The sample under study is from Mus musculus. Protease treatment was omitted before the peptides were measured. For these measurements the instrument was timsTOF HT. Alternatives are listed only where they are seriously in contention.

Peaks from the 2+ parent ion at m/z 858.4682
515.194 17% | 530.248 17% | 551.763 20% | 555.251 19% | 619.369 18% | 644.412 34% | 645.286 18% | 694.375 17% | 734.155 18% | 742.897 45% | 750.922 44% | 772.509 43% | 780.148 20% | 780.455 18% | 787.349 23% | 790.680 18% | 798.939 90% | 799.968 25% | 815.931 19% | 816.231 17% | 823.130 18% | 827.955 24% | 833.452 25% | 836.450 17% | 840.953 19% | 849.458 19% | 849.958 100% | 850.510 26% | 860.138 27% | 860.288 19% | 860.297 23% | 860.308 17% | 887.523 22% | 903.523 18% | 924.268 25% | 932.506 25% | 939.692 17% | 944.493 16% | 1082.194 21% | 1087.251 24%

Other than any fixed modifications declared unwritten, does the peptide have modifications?
Nope.

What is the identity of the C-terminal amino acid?
Threonine, i.e. T.

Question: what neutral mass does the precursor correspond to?
The expression (m/z − 1.00728) × 2 evaluates to 1714.922 Da.

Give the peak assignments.
644.412 y6, 772.509 y7 +K, 887.523 y8 +D, 694.375 y13 2+, 750.922 y14 2+ +L, 530.248 b5, 645.286 b6 +D, 798.939 b15 2+, 849.458 p-H2O 2+, 849.958 p-NH3 2+

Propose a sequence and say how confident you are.
NTLNSDLADKARALLT
Match confidence: almost certain, 99%